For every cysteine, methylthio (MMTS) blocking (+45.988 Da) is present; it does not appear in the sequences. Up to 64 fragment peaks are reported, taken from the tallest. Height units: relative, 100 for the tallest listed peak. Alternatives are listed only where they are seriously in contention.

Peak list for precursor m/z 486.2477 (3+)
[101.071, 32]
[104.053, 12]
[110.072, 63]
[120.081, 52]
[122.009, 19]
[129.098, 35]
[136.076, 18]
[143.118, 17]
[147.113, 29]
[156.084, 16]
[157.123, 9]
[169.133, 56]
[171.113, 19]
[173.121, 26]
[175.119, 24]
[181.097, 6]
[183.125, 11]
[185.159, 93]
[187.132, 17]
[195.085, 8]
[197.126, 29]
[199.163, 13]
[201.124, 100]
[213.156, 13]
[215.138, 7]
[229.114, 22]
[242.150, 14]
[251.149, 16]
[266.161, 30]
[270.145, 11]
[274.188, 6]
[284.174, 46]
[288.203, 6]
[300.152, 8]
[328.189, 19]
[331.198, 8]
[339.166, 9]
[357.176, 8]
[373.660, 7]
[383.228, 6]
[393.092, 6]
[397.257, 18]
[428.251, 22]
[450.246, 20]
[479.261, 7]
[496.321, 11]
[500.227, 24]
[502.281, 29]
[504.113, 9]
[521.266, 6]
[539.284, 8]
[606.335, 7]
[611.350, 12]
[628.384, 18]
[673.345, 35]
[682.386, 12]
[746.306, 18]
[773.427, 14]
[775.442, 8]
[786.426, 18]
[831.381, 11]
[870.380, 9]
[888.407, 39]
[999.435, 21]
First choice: VIDIQGCADVIHK (prob. 99%)
Calculated monoisotopic mass: 1455.7214 Da; Matched intensity: 31%; Bond coverage: 10 of 12; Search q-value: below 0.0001; Residues the ladder does not order: V1-I2, I4-Q5
Fragment annotation: 147.113: y1, 284.174: y2, 397.257: y3, 496.321: y4, 611.350: y5, 682.386: y6, 831.381: y7, 888.407: y8, 213.156: b2, 328.189: b3, 266.161: y2-H2O, 870.380: y8-H2O, 999.435: y9-NH3, 500.227: y9-NH3²⁺, 357.176: int. DIQ, 393.092: int. GCAD, 101.071: immonium Q, 110.072: immonium H

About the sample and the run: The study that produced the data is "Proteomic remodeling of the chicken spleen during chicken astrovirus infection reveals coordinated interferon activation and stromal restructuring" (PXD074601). The biological material was derived from Gallus gallus. The sample: strain: specific-pathogen-free White Leghorn; material: spleen; time: 4 days post-infection. Peptides were generated by digestion with trypsin. Measured on Q Exactive.